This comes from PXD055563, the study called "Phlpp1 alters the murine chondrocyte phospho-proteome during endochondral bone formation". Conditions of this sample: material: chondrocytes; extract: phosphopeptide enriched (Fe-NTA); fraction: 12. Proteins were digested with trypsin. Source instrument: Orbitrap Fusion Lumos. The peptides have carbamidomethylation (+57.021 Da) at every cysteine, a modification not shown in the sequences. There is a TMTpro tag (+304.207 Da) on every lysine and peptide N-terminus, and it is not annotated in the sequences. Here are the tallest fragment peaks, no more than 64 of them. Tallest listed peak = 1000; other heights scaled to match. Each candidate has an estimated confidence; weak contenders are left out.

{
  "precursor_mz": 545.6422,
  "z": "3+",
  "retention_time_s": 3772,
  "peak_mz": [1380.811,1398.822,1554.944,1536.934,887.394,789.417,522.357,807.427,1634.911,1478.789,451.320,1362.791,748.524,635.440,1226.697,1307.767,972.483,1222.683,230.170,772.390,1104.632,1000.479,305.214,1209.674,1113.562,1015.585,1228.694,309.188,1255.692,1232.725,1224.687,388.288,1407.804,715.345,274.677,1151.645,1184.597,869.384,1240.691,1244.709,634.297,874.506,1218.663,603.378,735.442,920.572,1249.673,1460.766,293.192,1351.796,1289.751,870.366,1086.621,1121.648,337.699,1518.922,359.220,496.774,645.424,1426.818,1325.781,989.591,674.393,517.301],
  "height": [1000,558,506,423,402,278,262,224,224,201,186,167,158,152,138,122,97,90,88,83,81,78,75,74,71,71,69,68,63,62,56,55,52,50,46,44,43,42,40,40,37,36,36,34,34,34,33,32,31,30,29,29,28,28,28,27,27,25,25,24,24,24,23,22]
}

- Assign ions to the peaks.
  b2++: 274.68
intact tag: 305.21
b3-H3PO4++: 309.19
b4-H3PO4++: 337.70
y1: 451.32
y2: 522.36
y3: 635.44
b4-H3PO4: 674.39
b3: 715.35
y4: 748.52
b5-H3PO4: 789.42
b5-H2O: 869.38
b5-NH3: 870.37
b5: 887.39
y6: 920.57
a6: 972.48
y7-H3PO4: 989.59
b6: 1000.48
b7-H3PO4: 1015.59
b8-H3PO4: 1086.62
b7: 1113.56
b8: 1184.60
precursor: 1634.91

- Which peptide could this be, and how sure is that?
  1) SRS[Phospho]GDILAK	0.95

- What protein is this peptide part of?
  Proline-rich protein 5 (Prr5, Q812A5), residues 239 to 247.

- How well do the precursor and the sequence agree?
  The calculated m/z is 545.6423, so the error is -0.1 ppm.

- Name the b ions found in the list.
  b2, b3, b5, b6, b7 and b8.